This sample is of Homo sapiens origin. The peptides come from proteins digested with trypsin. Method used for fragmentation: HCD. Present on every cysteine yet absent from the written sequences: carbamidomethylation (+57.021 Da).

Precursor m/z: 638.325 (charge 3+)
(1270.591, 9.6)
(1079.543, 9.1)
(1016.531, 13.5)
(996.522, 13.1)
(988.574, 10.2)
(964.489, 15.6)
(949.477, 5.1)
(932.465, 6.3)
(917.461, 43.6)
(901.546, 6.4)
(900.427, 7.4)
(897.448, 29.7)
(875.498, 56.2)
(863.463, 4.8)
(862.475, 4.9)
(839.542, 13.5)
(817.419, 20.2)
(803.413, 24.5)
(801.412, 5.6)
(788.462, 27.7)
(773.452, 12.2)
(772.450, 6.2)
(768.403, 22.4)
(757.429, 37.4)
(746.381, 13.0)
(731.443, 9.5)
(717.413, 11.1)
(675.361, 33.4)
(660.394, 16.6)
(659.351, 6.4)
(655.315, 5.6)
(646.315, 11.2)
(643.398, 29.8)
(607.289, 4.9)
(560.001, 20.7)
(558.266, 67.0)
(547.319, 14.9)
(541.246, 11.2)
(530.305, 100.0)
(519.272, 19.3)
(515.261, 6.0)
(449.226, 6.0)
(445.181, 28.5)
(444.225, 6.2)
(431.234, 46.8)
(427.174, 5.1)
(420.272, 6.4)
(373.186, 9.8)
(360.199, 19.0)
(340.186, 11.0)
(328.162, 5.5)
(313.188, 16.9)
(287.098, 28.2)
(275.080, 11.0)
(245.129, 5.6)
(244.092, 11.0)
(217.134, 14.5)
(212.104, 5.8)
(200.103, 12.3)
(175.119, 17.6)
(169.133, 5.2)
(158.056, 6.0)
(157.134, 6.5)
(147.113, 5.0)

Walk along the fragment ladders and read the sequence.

In neutral form, the 3+ precursor at m/z 638.325 has a mass of 1911.953 Da.

y series read C-terminus first; origin at water plus a proton (19.018):
y1 175.119: +156.101 = R
y3 360.199: +185.080 = a gap that may be A + N, or G + Q (this step gives no order)
y4 431.234: +71.035 = A
y5 530.305: +99.071 = V
y6 643.398: +113.093 = L/I
y7 757.429: +114.031 = N
y8 917.461: +160.032 = C(+57.02)
y9 1016.531: +99.070 = V
Difference between MH+ and the last y ion: 896.43 = an unassigned stretch

Beginning at a proton (1.007), read the b ions from the N-terminus:
b ion 445.181: +444.174 = an unassigned stretch
b ion 558.266: +113.085 = L/I
b ion 655.315: +97.049 = P
b ion 768.403: +113.088 = L/I
b ion 897.448: +129.045 = E
b ion 996.522: +99.074 = V
b ion 1270.591: +274.069 = a gap that may be C(+57.02) + N (this step gives no order)

That gives {444.174}LPLEVCNLVA{185.080}R; these steps do not settle the rest. Any L could be I.

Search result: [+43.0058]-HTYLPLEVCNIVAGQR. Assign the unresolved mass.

Gap 444.174 -> [+43.0058]-HTY (444.176)
Gap 185.080 -> GQ (185.080)
Whole peptide: calculated 1911.963 Da, measured 1911.953.

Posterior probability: 0.90
Ion assignments: 175.119 is y1+, 275.080 is int(CN), 328.162 is b5++, 340.186 is int(PLE), 360.199 is y3+, 427.174 is b3-H2O+, 431.234 is y4+, 445.181 is b3+, 449.226 is b7++, 530.305 is y5+, 558.266 is b4+, 643.398 is y6+, 655.315 is b5+, 757.429 is y7+, 768.403 is b6+, 897.448 is b7+, 900.427 is y8-NH3+, 917.461 is y8+, 996.522 is b8+, 1016.531 is y9+, 1270.591 is b10+